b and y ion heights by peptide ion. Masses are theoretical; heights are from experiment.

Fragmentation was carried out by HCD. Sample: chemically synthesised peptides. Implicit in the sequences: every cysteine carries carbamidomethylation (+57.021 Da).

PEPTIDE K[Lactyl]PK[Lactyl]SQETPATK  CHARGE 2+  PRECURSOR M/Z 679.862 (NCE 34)
147.113 Th / 16.7 [y(1)] | 248.160 Th / 27.8 [y(2)] | 298.176 Th / 28.8 [b(2)] | 319.198 Th / 5.4 [y(3)] | 416.250 Th / 65.6 [y(4)] | 421.716 Th / 1.3 [b(6) 2+] | 472.240 Th / 4.3 [b(7) 2+] | 498.292 Th / 46.3 [b(3)] | 517.298 Th / 17.2 [y(5)] | 531.277 Th / 6.1 [y(9) 2+]
579.804 Th / 100.0 [y(10) 2+] | 585.324 Th / 7.6 [b(4)] | 646.341 Th / 6.6 [y(6)] | 713.383 Th / 5.9 [b(5)] | 774.399 Th / 10.0 [y(7)] | 842.425 Th / 10.6 [b(6)] | 861.431 Th / 54.7 [y(8)] | 943.473 Th / 18.8 [b(7)] | 1061.547 Th / 32.1 [y(9)] | 1111.563 Th / 6.3 [b(9)]
1158.600 Th / 40.6 [y(10)] | 1212.611 Th / 1.7 [b(10)]

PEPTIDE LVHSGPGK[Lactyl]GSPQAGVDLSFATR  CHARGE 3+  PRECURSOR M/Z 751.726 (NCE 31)
175.119 Th / 32.4 [y(1)] | 213.160 Th / 44.6 [b(2)] | 276.167 Th / 7.3 [y(2)] | 347.204 Th / 14.6 [y(3)] | 350.219 Th / 21.9 [b(3)] | 424.735 Th / 5.7 [b(8) 2+] | 437.251 Th / 7.1 [b(4)] | 453.246 Th / 6.0 [b(9) 2+] | 483.256 Th / 4.9 [y(9) 2+] | 494.272 Th / 32.4 [y(4)]
496.762 Th / 15.0 [b(10) 2+] | 545.288 Th / 4.2 [b(11) 2+] | 581.304 Th / 40.3 [y(5)] | 582.804 Th / 1.6 [y(11) 2+] | 631.330 Th / 52.8 [y(12) 2+] | 644.836 Th / 15.7 [b(13) 2+] | 673.347 Th / 13.0 [b(14) 2+] | 694.388 Th / 59.3 [y(6)] | 780.394 Th / 2.6 [b(16) 2+] | 809.415 Th / 93.8 [y(7)]
848.462 Th / 24.6 [b(8)] | 905.484 Th / 16.0 [b(9)] | 908.484 Th / 14.5 [y(8)] | 952.479 Th / 3.2 [y(19) 2+] | 965.505 Th / 100.0 [y(9)] | 992.516 Th / 51.3 [b(10)] | 1021.008 Th / 2.4 [y(20) 2+] | 1036.542 Th / 96.4 [y(10)] | 1164.601 Th / 7.7 [y(11)] | 1217.627 Th / 7.6 [b(12)]
1261.654 Th / 33.7 [y(12)] | 1288.664 Th / 2.1 [b(13)] | 1345.686 Th / 2.0 [b(14)] | 1348.686 Th / 2.4 [y(13)] | 1405.707 Th / 5.7 [y(14)]

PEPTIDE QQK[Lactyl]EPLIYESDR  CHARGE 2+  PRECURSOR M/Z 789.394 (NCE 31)
175.119 Th / 47.8 [y(1)] | 257.124 Th / 22.4 [b(2)] | 290.146 Th / 3.7 [y(2)] | 377.178 Th / 15.2 [y(3)] | 457.241 Th / 8.5 [b(3)] | 496.756 Th / 4.6 [y(8) 2+] | 506.221 Th / 13.3 [y(4)] | 561.277 Th / 1.7 [y(9) 2+] | 586.283 Th / 2.5 [b(4)] | 661.335 Th / 0.8 [y(10) 2+]
669.284 Th / 36.2 [y(5)] | 683.336 Th / 0.5 [b(5)] | 702.338 Th / 0.6 [b(11) 2+] | 725.365 Th / 1.9 [y(11) 2+] | 782.368 Th / 33.5 [y(6)] | 895.452 Th / 7.2 [y(7)] | 909.504 Th / 2.7 [b(7)] | 992.505 Th / 100.0 [y(8)] | 1072.567 Th / 0.8 [b(8)] | 1121.547 Th / 19.5 [y(9)]
1201.610 Th / 0.7 [b(9)] | 1321.663 Th / 20.0 [y(10)]

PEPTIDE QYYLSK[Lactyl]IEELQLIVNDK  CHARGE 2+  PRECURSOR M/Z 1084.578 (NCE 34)
147.113 Th / 100.0 [y(1)] | 262.140 Th / 14.9 [y(2)] | 292.129 Th / 30.1 [b(2)] | 376.183 Th / 24.7 [y(3)] | 455.193 Th / 27.1 [b(3)] | 475.251 Th / 28.4 [y(4)] | 701.419 Th / 13.4 [y(6)] | 1226.594 Th / 10.9 [b(9)]